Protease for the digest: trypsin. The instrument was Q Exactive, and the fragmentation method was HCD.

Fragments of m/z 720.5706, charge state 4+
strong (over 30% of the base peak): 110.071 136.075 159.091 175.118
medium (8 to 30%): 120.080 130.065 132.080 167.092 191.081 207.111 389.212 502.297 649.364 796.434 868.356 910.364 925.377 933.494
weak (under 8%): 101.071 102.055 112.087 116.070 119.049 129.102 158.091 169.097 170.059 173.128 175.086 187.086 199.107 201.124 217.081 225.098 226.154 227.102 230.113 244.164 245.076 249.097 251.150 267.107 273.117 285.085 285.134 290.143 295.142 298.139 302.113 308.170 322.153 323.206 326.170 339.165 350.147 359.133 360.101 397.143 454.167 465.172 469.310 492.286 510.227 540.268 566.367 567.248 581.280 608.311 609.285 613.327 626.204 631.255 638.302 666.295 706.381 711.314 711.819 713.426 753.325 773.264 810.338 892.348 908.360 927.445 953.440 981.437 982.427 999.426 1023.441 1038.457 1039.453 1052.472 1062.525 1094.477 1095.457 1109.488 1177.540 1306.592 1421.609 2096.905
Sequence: DGWLH(+57.02)SGDIAYWDEDEHFFIVDR, 50%; (+57.02)-DGWLHSGDIAYWDEDEHFFIVDR, 10%; (+57.02)-DGWLHSGDLAYWDEDEHFFIVDR, 10%; anything else, 30%
Observed mass: 2878.253 Da
Ion assignments for the leading candidate: [(136.075, "Imm-Y"), (159.091, "Imm-W"), (110.071, "Imm-H"), (175.118, "y1"), (796.434, "y6"), (649.364, "y5"), (120.080, "Imm-F"), (925.377, "b8"), (389.212, "y3"), (502.297, "y4"), (933.494, "y7"), (290.143, "y2"), (322.153, "int YW-CO"), (1109.488, "b10"), (350.147, "int YW"), (1062.525, "y8"), (1177.540, "y9"), (454.167, "int H(+57.02)SGD"), (753.325, "b6"), (1421.609, "y11"), (1039.453, "b9 13C"), (666.295, "b5"), (249.097, "int EH-H2O"), (1038.457, "b9"), (359.133, "b3"), (102.055, "Imm-E"), (245.076, "int DE"), (217.081, "int DE-CO"), (638.302, "a5"), (711.819, "y11 2+ 13C"), (302.113, "int WD"), (267.107, "int EH"), (273.117, "y2-NH3"), (158.091, "y1-NH3"), (295.142, "int FF"), (1306.592, "y10"), (810.338, "b7"), (711.314, "y11 2+"), (465.172, "int YWD"), (360.101, "int DED"), (581.280, "int WLH(+57.02)S"), (112.087, "Imm-R-NH3"), (308.170, "int LH(+57.02)"), (285.134, "int HF")]